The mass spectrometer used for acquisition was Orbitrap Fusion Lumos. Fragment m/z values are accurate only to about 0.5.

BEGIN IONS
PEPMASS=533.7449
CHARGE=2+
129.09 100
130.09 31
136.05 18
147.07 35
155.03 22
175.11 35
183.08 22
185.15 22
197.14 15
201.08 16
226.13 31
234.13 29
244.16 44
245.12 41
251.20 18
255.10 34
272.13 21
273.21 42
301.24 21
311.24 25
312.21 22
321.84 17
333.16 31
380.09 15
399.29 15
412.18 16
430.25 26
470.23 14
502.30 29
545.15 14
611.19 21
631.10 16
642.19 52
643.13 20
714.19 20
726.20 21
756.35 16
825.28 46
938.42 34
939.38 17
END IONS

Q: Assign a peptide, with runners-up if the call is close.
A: [-17.0265]-QAQNPDEGPK 99%

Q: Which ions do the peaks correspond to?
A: 129.09 y(1)-H2O+, 147.07 y(1)+, 155.03 a(2)+, 183.08 b(2)+, 226.13 y(2)-H2O+, 244.16 y(2)+, 273.21 y(5)++, 301.24 y(3)+, 311.24 b(3)+, 321.84 y(6)++, 412.18 y(4)-H2O+, 430.25 y(4)+, 545.15 y(5)+, 642.19 y(6)+, 643.13 y(6)+ iso1, 756.35 y(7)+, 938.42 y(9)-NH3+, 939.38 y(9)-NH3+ iso1